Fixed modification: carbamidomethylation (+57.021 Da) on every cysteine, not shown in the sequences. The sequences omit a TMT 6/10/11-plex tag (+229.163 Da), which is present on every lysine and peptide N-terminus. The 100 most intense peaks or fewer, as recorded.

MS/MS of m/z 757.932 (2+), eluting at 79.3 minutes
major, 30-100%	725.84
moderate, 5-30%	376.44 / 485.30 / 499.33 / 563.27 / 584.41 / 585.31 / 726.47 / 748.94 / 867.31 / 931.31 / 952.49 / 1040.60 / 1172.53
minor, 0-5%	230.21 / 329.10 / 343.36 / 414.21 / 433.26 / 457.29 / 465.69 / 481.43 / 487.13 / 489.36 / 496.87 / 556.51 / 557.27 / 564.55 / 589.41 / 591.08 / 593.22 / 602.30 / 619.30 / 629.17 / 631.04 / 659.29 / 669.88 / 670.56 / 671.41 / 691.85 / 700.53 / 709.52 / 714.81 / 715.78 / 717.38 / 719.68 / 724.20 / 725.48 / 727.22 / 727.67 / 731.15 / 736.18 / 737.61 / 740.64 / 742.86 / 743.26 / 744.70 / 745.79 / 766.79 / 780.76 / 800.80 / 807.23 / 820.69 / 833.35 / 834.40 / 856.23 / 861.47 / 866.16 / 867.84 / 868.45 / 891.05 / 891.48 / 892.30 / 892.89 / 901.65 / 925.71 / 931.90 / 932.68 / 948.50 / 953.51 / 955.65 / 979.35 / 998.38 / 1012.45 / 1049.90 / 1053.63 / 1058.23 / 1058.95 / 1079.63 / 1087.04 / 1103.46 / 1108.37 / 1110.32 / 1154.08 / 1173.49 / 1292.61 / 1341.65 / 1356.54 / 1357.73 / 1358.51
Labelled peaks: y5 = 563.27 | y9 = 931.31 | y12 +AAV = 1172.53 | b2 +IA = 414.21 | b3 +A = 485.30 | b4 +V = 584.41 | b8 = 952.49 | y7-H2O = 717.38 | y10-H2O = 1012.45 | parent-H2O++ = 748.94 | b4 13C = 585.31 | b8 13C = 953.51 | y12 13C = 1173.49
First choice: IAAVPVGDAM[Oxidation]LGR
Match probability: 98%
Molecular formula: C63[13C]4H116N17[15N]O19S
Intensity explained: 26%
Bond coverage: 5 of 12
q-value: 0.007
Order not shown by the fragments: P5-D8, A9-R13

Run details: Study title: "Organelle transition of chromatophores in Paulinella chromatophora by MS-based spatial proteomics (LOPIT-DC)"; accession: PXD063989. Sample: Paulinella chromatophora. Bead-beating lysis, differential centrifugation into 10 fractions plus lysate; protein aggregation capture with trypsin digestion; TMT 11-plex labelling and pooling; 8 peptide fractions by BioSPE PepFrac tips; Orbitrap Fusion Lumos. Experimental condition: material: cells; channels: 10 differential centrifugation fractions plus whole cell lysate. Protease: trypsin. For these measurements the instrument was Orbitrap Fusion Lumos and fragmentation was done by CID. Fragment masses are of low resolution, good to about 0.5 m/z.